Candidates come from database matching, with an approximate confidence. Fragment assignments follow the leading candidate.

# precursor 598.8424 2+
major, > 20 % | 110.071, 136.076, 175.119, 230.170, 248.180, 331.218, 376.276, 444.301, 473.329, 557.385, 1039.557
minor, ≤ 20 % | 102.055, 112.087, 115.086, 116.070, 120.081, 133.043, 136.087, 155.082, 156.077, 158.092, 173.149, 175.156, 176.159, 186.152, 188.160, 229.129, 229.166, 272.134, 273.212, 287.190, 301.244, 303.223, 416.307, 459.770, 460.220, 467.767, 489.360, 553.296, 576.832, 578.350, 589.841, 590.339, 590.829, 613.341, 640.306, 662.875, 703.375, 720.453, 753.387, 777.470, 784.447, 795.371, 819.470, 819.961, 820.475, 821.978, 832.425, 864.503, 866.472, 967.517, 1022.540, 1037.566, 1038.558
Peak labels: [(175.12, "y_1"), (640.31, "y_6"), (753.39, "y_7"), (866.47, "y_8"), (331.22, "b_1"), (444.30, "b_2"), (557.39, "b_3"), (720.45, "b_4"), (777.47, "b_5"), (864.50, "b_6"), (158.09, "y_1-NH3"), (460.22, "y_5-NH3"), (303.22, "a_1"), (416.31, "a_2"), (589.84, "precursor-H2O^2+"), (112.09, "imm(R-NH3)"), (136.08, "imm(Y)"), (230.17, "tag ion"), (590.34, "precursor-H2O^2+ 13C")]
Likeliest peptide: (tmt)-TIIYGSTGR
Est. probability: 85%
Alternative assignments: (tmt)-C(cam)SYLLRR (prob. 10%)
Different peptides fit this precursor.
Modified residues: a TMT 6/10/11-plex tag on the N-terminus; Formula: C50[13C]4H90N13[15N]O16; Calculated monoisotopic mass: 1195.6764 Da; Share of listed intensity explained: 49%

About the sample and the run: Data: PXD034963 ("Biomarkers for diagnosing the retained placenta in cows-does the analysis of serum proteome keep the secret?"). Sample source (organism): Bos taurus. Serum proteins (35 µg) reduced with DTT, alkylated with iodoacetamide, acetone-precipitated, trypsin-digested, TMT sixplex labelled with pooled internal standard; nanoLC on C18 50 cm column, 120 min gradient, Q Exactive DDA. Experimental condition: material: serum; time: 12-24 h after calving; mixed groups: retained placenta and physiologic puerperium samples plus pooled internal standard. enzyme=trypsin. The instrument in this experiment was Q Exactive.